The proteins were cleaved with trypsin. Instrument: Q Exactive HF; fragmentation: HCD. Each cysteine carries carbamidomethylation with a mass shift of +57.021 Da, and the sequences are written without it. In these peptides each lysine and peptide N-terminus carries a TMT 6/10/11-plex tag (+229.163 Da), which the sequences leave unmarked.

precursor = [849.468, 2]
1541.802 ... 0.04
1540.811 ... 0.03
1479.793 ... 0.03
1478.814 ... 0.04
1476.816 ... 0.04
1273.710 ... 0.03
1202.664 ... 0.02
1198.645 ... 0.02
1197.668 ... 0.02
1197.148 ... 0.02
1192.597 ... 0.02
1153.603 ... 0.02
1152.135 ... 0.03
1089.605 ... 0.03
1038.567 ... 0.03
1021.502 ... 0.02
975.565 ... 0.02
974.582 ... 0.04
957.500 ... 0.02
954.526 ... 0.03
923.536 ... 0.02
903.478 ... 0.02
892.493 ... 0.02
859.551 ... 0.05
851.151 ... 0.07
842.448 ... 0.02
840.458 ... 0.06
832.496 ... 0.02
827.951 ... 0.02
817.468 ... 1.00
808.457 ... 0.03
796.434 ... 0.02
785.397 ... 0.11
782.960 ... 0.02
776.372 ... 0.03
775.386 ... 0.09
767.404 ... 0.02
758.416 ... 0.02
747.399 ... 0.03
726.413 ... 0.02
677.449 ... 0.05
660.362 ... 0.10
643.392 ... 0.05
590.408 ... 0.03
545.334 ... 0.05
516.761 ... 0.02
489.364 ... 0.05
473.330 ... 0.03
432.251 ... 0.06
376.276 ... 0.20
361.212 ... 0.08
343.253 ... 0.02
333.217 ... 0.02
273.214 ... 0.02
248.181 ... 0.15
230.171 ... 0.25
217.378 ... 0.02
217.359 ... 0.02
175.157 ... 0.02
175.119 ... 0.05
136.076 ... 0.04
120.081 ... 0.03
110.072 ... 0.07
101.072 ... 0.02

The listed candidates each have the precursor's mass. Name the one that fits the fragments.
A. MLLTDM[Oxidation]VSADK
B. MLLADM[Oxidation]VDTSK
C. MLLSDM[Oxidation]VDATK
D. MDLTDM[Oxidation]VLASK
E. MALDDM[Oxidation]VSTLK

It's E: MALDDM[Oxidation]VSTLK.

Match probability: 99%
Assigned peaks: 817.468 is p-CH4SO(2+) | 230.171 is tag ion | 376.276 is y1 | 660.362 is b4 | 775.386 is b5 | 361.212 is b1 | 840.458 is p-H2O(2+) | 432.251 is b2 | 545.334 is b3 | 677.449 is y4 | 489.364 is y2 | 859.551 is y6-CH4SO | 974.582 is y7-CH4SO | 1089.605 is y8-CH4SO | 590.408 is y3 | 1038.567 is y7 | 957.500 is b7-CH4SO | 333.217 is a1 | 1153.603 is y8 | 923.536 is y6 | 1021.502 is b7